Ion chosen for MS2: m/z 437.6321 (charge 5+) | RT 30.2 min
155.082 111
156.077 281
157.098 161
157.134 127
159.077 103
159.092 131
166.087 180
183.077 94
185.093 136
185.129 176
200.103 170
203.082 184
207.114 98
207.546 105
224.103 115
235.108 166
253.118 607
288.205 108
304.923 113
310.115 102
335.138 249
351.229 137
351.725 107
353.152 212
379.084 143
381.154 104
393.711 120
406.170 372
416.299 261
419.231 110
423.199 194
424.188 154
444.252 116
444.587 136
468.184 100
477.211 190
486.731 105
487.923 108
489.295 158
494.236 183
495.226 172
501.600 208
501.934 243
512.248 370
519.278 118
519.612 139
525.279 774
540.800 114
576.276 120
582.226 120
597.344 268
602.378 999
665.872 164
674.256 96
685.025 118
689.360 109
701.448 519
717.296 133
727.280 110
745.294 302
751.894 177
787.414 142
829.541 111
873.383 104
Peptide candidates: {"AQGPSAVAGDHSGGYKVWKRL": "very strong, 99%"}
Monoisotopic mass: 2183.1236 Da | Precursor error: +0.2 ppm | Backbone bonds with an ion: 12 of 20 | Taxon: Hermetia illucens | Precursor neutral mass: 2183.124 Da | Order taken from the database: A1-Q2, G3-A6, G9-D10, S12-Y15
Fragment matches:
* 155.08 = int(GP)
* 157.10 = int(PS-CO)
* 159.08 = int(SA)
* 159.09 = Imm-W
* 183.08 = b2-NH3
* 185.09 = int(PS)
* 200.10 = b2
* 288.21 = y2
* 310.12 = int(GDH)
* 351.23 = y5++
* 381.15 = int(AGDH)
* 416.30 = y3
* 423.20 = b5-H2O
* 424.19 = b5-NH3
* 444.25 = y11+++
* 444.59 = y11+++ isotope
* 494.24 = b6-H2O
* 495.23 = b6-NH3
* 501.60 = y13+++
* 501.93 = y13+++ isotope
* 512.25 = b6
* 525.28 = y14+++
* 597.34 = y10++
* 602.38 = y4
* 665.87 = y11++
* 685.03 = b20+++
* 701.45 = y5
* 751.89 = y13++
* 787.41 = y14++
* 829.54 = y6

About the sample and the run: The sample analysed here came from Hermetia illucens. Sample conditions: material: whole larvae; time: fifth-instar larvae, 24 h after challenge; treatment: untreated control; extract: 8 M urea lysate, ultrafiltration filtrate (peptides). The peptides were analyzed without enzymatic digestion. Acquisition: HCD on Q Exactive HF-X.